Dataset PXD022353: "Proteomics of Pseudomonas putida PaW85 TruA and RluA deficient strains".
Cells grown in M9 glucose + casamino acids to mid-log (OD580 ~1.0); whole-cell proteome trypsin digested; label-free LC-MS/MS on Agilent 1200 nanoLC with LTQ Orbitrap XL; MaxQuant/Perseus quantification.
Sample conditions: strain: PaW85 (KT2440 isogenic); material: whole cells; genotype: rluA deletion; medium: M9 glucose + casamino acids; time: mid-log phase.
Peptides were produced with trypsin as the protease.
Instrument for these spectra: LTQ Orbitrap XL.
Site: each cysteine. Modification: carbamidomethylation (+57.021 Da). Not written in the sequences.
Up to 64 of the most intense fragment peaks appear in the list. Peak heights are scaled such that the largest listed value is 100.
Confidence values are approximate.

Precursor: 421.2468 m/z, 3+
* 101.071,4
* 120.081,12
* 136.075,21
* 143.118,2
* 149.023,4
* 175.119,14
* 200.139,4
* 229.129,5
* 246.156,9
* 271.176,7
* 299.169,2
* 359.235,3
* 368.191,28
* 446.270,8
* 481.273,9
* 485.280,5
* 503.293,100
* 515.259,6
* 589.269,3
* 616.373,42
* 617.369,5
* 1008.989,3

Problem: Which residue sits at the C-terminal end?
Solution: Arginine, symbol R.

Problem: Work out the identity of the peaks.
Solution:
| m/z | ion |
|---|---|
| 175.119 | y1 |
| 246.156 | y2 |
| 359.235 | y3 |
| 446.270 | y4 |
| 503.293 | y5 |
| 616.373 | y6 |
| 299.169 | b4 |
| 229.129 | y2-17 |
| 485.280 | y5-18 |
| 515.259 | b6-18 |
| 101.071 | a2 |
| 271.176 | a4 |
| 120.081 | imm F |

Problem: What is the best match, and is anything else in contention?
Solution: AGGIFSILGSLAR
Probability correct: 99%

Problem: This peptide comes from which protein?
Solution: Dihydroxy-acid dehydratase (ilvD, Q88CQ2), residues 327 to 339.